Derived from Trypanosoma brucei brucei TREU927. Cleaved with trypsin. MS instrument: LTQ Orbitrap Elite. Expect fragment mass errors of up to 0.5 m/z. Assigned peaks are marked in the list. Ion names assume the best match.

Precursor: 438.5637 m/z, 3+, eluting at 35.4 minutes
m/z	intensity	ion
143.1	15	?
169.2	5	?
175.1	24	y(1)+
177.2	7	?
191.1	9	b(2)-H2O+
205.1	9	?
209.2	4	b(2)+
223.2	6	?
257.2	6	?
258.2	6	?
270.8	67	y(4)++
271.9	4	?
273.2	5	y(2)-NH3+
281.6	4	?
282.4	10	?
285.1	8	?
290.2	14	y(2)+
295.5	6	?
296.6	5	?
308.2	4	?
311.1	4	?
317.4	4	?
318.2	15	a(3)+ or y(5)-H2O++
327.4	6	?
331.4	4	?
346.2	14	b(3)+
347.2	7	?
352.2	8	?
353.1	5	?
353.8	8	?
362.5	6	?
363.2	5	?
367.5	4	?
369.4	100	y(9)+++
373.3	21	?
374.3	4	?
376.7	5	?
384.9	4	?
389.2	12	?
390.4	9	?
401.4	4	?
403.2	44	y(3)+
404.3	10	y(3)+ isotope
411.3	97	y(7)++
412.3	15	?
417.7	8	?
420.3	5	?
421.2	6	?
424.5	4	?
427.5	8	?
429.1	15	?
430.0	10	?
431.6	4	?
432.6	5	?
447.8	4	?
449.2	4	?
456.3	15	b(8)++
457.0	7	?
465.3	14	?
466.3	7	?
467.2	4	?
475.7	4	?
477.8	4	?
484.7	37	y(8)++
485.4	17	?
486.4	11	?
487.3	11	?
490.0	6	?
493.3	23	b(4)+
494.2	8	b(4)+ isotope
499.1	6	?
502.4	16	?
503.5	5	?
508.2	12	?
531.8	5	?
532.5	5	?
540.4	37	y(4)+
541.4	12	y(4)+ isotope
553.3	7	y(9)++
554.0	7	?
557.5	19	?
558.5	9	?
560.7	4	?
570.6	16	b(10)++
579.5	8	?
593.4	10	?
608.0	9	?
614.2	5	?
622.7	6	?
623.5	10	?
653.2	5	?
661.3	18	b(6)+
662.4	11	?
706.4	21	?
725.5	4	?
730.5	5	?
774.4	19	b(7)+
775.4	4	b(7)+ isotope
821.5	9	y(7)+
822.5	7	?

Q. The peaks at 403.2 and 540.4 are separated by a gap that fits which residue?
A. The peaks are 137.2 apart, matching histidine (H) with residue mass 137.1.

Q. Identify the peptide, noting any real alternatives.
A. [Gln->pyro-Glu]-QPHFPAIHIDR
Estimated confidence: very high

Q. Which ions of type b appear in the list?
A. b2, b3, b4, b6, b7, b8 and b10.

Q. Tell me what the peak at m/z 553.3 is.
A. The peak at m/z 553.3 comes from y(9)++, that is, the last 9 residues (HFPAIHIDR), charge 2+.

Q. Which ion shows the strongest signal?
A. Peak m/z 369.4 -> y(9)+++: the last 9 residues (HFPAIHIDR), charge 3+.